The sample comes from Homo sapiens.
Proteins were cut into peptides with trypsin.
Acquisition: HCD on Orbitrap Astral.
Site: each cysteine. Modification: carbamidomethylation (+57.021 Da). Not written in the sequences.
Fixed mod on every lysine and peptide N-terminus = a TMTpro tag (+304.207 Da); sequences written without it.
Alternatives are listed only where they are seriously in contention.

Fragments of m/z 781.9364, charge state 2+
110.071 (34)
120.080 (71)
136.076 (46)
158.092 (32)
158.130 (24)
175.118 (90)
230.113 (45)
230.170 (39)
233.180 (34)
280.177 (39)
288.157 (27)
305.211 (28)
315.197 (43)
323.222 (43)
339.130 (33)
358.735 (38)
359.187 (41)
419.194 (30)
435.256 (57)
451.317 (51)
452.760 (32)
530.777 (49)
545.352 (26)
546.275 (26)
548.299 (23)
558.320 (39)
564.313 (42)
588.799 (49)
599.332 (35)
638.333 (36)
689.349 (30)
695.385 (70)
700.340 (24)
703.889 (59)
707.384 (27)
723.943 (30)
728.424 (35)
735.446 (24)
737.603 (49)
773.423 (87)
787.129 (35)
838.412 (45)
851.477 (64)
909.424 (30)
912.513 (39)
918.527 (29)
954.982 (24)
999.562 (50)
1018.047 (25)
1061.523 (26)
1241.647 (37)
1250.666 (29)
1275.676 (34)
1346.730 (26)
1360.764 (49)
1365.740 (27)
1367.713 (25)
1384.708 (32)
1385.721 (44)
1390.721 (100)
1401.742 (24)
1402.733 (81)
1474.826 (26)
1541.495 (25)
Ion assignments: [(175.12, "y1"), (564.31, "y4"), (548.30, "y8^2"), (728.42, "b3"), (999.56, "b5"), (1275.68, "b7"), (638.33, "b7^2"), (158.09, "y1-17"), (773.42, "prec-17^2"), (120.08, "immonium F"), (136.08, "immonium Y"), (305.21, "intact tag")]
Proposed sequence: YFIRDEFLR
How sure: good
PTMs: only the fixed ones | Theoretical neutral mass: 1561.8578 Da | Error: +0.3 ppm | Taxon: Homo sapiens | Measured neutral mass: 1561.858 Da